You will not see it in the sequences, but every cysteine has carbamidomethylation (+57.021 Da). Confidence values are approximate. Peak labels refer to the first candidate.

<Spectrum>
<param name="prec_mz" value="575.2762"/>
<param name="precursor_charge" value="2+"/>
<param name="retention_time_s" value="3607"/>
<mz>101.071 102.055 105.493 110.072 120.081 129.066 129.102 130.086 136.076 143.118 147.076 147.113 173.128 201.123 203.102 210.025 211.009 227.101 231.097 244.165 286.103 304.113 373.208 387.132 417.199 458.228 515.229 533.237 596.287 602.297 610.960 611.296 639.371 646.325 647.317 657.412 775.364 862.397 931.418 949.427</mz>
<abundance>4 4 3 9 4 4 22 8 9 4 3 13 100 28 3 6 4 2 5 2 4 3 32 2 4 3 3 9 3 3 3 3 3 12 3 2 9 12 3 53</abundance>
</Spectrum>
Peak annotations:
102.055 → imm(E)
129.102 → y1-H2O
130.086 → y1-NH3
147.113 → y1
173.128 → a2
201.123 → b2
227.101 → internal-PE
286.103 → internal-SSE-H2O
304.113 → internal-SSE
373.208 → y3
387.132 → internal-CPE
417.199 → internal-LSSE
515.229 → y4-H2O
533.237 → y4
646.325 → y5
775.364 → y6
862.397 → y7
931.418 → y8-H2O
949.427 → y8
Peptide candidates:
- SLSSELCPEK	99%
Modifications: only the fixed ones; Molecular formula: C47H80N12O19S; Precursor mass error: -0.4 ppm; Intensity explained: 80%; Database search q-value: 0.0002; Protein: Prickle-like protein 1 (PRICKLE1, Q96MT3); Position in protein: 597-606; Neutral mass: 1148.538 Da

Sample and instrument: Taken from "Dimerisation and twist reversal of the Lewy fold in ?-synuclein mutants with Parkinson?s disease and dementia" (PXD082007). The sample analysed here came from Homo sapiens. Conditions of this sample: material: brain; extract: sarkosyl-insoluble fraction; clinical group: Parkinson's disease; method: label-free LC-MS/MS, Q Exactive Plus. The peptides result from digestion with trypsin. The spectra were recorded with HCD fragmentation.